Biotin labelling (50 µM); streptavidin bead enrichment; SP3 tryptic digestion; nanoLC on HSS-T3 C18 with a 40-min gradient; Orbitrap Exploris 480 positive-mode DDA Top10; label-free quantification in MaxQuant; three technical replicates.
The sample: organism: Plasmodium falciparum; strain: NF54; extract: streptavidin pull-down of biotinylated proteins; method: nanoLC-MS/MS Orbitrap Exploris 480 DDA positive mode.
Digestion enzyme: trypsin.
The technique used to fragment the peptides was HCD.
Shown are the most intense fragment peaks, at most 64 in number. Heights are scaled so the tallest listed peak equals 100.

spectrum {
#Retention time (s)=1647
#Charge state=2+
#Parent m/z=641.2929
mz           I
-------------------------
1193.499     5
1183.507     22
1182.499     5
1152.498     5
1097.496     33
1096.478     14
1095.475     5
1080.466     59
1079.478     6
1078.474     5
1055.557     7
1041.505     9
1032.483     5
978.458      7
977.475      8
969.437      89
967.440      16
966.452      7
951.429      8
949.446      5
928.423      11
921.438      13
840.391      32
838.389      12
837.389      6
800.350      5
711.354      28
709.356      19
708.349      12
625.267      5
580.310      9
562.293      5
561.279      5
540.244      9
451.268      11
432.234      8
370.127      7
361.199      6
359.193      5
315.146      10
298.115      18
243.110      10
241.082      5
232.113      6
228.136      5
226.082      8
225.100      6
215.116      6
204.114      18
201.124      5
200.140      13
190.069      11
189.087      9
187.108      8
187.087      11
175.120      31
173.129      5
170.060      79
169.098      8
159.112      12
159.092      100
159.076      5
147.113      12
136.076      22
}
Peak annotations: [(175.120, "y1"), (361.199, "y2"), (432.234, "y3"), (561.279, "y4"), (708.349, "y5"), (837.389, "y6"), (1095.475, "y8"), (1182.499, "y9"), (187.108, "b2"), (169.098, "b2-H2O"), (159.112, "a2"), (159.092, "immonium W")]
Assignment: VSEEEFEAWR, probability 0.99
Mass error: +3.1 ppm
Explained intensity: 22%
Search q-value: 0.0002
Observed mass: 1280.571 Da